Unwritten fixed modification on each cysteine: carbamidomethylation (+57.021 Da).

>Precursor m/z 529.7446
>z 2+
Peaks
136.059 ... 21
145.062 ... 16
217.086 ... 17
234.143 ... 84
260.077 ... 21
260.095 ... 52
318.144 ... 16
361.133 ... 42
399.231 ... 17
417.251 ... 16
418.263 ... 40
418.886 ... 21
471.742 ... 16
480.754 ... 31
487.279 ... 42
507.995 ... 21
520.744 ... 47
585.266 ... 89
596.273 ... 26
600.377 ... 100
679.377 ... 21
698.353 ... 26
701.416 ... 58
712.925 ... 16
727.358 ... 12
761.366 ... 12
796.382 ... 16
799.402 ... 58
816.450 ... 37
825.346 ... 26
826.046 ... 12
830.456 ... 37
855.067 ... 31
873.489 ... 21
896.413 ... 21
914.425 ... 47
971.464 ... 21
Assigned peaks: 145.062: b2, 234.143: y2, 361.133: b4, 418.263: y4, 480.754: parent-H3PO4²⁺, 487.279: y5-H3PO4, 520.744: parent-H2O²⁺, 585.266: y5, 600.377: y6-H3PO4, 698.353: y6, 701.416: y7-H3PO4, 727.358: b8-H3PO4, 799.402: y7, 816.450: y8-H3PO4, 825.346: b8, 896.413: y8-H2O, 914.425: y8
Match: SGDTLS(ph)AISK - 75% or SGDTLSAIS(ph)K - 25%
Positional isomers that this scan does not fully resolve.
Source protein: Potassium binding protein Kbp (kbp, P0ADE6); Location: 103-112; Observed mass: 1057.475 Da

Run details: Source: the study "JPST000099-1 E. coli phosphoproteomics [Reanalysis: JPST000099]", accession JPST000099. Origin (species): Escherichia coli. Conditions of this sample: extract: phosphopeptide enrichment. Peptides were generated by digestion with trypsin. Instrument: TripleTOF 5600.